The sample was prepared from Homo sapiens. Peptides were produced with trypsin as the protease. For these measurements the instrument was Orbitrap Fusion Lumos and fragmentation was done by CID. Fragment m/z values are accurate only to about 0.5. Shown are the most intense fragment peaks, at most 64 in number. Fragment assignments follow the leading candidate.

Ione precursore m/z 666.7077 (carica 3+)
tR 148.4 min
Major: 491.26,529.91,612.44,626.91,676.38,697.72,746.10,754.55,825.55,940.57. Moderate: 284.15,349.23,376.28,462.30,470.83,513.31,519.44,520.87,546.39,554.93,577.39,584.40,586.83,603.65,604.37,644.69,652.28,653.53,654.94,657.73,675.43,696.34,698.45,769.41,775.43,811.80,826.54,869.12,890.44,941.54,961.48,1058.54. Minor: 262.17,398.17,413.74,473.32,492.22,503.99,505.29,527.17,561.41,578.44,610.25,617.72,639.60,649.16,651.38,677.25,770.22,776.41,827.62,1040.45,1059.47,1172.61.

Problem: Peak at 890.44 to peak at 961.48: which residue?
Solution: For a gap of 71.04, the match is alanine (A), with residue mass 71.04.

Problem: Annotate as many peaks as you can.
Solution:
y2 +SR	262.17
y3 +S	349.23
y4 +I	462.30
y5 +V	561.41
y6 +S[+27.9949]	676.38
y7 +V	775.43
y8 +D	890.44
y9 +A	961.48
y10 +P	1058.54
y10^2	529.91
y11 +N	1172.61
y11^2	586.83
y12^2 +E	651.38
b3 +[+229.1629]-AIV	513.31
b4 +A	584.40
b7 +IEN	940.57
b7^2	470.83
b8^2 +P	519.44
b9^2 +A	554.93
b10^2 +D	612.44
b13^2 +VS[+27.9949]V	769.41
b14^2 +I	825.55
b15^2 +S	869.12
y10-H2O^2	520.87
y6 M+1	677.25
y7 M+1	776.41
b7 M+1	941.54
y10 M+1	1059.47

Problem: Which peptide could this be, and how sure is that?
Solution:
1) [+229.1629]-AIVAIENPADVS[+27.9949]VISSR | 0.85

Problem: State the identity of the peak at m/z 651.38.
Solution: The identity of the m/z 651.38 peak is y12^2: the last 12 residues (ENPADVSVISSR), charge 2+.